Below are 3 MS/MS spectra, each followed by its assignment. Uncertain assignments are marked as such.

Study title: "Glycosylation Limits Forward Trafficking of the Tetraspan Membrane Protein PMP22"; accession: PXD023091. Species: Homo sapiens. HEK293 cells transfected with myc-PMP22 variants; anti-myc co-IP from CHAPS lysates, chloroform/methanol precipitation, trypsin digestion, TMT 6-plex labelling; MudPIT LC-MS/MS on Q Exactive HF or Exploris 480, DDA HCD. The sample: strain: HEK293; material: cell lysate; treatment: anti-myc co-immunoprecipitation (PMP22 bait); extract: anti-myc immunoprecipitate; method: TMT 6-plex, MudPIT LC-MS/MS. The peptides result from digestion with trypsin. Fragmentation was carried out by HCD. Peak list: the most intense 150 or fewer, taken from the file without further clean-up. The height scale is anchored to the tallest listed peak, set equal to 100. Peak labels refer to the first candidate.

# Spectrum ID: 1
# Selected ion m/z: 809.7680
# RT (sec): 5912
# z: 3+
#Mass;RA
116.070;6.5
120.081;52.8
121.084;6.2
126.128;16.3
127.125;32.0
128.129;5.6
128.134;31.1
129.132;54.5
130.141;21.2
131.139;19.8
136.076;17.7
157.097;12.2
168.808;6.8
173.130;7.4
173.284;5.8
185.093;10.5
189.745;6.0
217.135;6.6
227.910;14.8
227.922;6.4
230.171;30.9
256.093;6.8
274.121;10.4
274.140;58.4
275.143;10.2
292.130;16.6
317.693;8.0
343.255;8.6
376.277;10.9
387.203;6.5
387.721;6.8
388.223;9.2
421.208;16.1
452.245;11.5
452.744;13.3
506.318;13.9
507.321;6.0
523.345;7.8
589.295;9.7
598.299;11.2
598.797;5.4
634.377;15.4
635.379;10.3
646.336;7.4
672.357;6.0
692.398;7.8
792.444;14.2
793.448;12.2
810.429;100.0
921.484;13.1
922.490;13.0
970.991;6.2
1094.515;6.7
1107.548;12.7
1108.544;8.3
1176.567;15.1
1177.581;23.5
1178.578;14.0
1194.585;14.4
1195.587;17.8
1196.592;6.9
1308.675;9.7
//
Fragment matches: y(6) 634.377; y(6)^2 317.693; y(8) 792.444; y(9) 921.484; y(10) 1107.548; y(11) 1194.585; y(12)^2 646.336; y(8)-H2O^2 387.721; y(9)-H2O^2 452.245; y(11)-H2O 1176.567; y(11)-NH3 1177.581; y(11)-NH3^2 589.295; imm F 120.081; intact tag 230.171; tag reporter 126.128; tag reporter 127.125; tag reporter 128.129; tag reporter 128.134; tag reporter 129.132; tag reporter 130.141; tag reporter 131.139; imm F M+1 121.084; y(8)-H2O^2 M+1 388.223; y(9)-H2O^2 M+1 452.744; y(6) M+1 635.379; y(8) M+1 793.448; y(9) M+1 922.490; y(10) M+1 1108.544; y(11)-NH3 M+1 1178.578; y(11) M+1 1195.587; y(11) M+2 1196.592
Proposed sequence: [TMT6plex]-DNFTK[TMT6plex]APSWEASAPPPPR at M+1
Match confidence: tentative, 50%
Not ruled out: another sequence or form (tentative, 50%)

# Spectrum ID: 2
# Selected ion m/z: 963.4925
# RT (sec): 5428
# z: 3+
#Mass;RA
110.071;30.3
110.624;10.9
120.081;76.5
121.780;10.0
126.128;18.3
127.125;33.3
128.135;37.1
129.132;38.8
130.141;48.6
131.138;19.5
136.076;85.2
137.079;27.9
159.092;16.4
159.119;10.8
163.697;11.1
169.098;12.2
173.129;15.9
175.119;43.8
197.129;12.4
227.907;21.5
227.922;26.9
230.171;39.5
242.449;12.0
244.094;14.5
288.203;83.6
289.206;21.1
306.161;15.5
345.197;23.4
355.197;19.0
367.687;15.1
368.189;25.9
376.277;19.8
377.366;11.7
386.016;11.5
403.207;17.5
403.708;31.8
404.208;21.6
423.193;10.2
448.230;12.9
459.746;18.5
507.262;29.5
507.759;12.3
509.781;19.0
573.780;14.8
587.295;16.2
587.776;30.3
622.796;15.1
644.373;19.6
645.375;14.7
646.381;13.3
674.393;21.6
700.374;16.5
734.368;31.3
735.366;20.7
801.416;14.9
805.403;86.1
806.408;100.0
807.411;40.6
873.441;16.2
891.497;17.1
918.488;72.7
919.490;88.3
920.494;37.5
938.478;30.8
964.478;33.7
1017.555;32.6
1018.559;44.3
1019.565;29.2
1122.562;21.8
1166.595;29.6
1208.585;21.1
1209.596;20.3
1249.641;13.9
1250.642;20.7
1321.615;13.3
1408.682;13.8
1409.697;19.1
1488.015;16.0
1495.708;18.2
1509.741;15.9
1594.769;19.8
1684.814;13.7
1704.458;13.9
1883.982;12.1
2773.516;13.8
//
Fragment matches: y(1) 175.119; y(2) 288.203; y(5) 644.373; y(7) 873.441; y(10) 1208.585; b(1) 345.197; b(4) 587.295; b(5) 734.368; b(6) 805.403; b(7) 918.488; b(8) 1017.555; b(10)-H2O 1249.641; imm F 120.081; imm Y 136.076; intact tag 230.171; tag reporter 126.128; tag reporter 127.125; tag reporter 128.135; tag reporter 129.132; tag reporter 130.141; tag reporter 131.138; y(2) M+1 289.206; y(5) M+1 645.375; b(5) M+1 735.366; y(10) M+1 1209.596; b(10)-H2O M+1 1250.642
Proposed sequence: [TMT6plex]-N[Deamidated]GQGFALVYSITAQSTFNDLQDLR
Match confidence: good, 90%
Modified residues: a TMT 6/10/11-plex tag on the N-terminus and deamidation on N1; Mass error: +0.1 ppm; Backbone bonds with an ion: 11 of 23

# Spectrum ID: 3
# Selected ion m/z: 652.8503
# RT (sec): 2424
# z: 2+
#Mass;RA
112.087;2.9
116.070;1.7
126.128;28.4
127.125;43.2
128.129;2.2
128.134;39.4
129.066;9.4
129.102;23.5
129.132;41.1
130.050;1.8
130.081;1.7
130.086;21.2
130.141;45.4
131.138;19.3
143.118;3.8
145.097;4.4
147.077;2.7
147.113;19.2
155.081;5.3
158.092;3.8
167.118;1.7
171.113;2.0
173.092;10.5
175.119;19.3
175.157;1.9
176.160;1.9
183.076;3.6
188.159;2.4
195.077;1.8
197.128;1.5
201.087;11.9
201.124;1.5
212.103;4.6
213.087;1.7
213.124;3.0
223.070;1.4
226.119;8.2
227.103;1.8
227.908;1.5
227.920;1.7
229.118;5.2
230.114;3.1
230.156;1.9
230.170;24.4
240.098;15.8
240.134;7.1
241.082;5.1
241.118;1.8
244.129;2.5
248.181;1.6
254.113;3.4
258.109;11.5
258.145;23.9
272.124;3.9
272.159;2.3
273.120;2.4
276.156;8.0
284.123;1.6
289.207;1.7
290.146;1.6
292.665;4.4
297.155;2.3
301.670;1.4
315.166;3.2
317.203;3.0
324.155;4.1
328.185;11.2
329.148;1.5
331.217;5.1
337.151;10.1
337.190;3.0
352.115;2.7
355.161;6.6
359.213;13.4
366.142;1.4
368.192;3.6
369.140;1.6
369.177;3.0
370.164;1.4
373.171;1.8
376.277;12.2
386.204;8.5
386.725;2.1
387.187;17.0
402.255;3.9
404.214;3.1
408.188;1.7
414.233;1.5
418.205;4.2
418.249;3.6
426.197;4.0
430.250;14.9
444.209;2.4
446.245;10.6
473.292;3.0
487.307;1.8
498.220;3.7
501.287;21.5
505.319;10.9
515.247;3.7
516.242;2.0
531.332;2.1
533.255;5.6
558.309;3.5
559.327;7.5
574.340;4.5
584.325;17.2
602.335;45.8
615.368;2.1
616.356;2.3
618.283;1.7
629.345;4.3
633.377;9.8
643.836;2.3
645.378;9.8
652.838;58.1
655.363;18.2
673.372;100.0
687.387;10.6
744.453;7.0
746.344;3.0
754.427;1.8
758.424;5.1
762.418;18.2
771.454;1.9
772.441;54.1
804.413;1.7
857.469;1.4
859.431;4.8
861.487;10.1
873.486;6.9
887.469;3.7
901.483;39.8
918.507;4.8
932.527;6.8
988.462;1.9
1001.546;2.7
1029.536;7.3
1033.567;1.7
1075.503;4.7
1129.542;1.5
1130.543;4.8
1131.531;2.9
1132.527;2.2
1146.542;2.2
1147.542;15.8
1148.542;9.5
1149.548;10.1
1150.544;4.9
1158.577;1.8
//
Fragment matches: y(1) 376.277; y(2) 505.319; y(3) 633.377; y(4) 762.418; y(5) 861.487; y(6) 932.527; y(7) 1033.567; b(2) 201.087; b(3) 272.124; b(4) 373.171; b(5) 444.209; y(2)-H2O 487.307; y(3)-H2O 615.368; y(3)-NH3 616.356; b(2)-H2O 183.076; b(3)-H2O 254.113; b(4)-H2O 355.161; b(5)-H2O 426.197; a(2) 173.092; a(3) 244.129; intact tag 230.170; tag reporter 126.128; tag reporter 127.125; tag reporter 128.129; tag reporter 128.134; tag reporter 129.132; tag reporter 130.141; tag reporter 131.138
Proposed sequence: EAATAVEQEK[TMT6plex]
Match confidence: good, 90%
Modified residues: a TMT 6/10/11-plex tag on K10; Mass error: +2.9 ppm; Backbone bonds with an ion: 8 of 9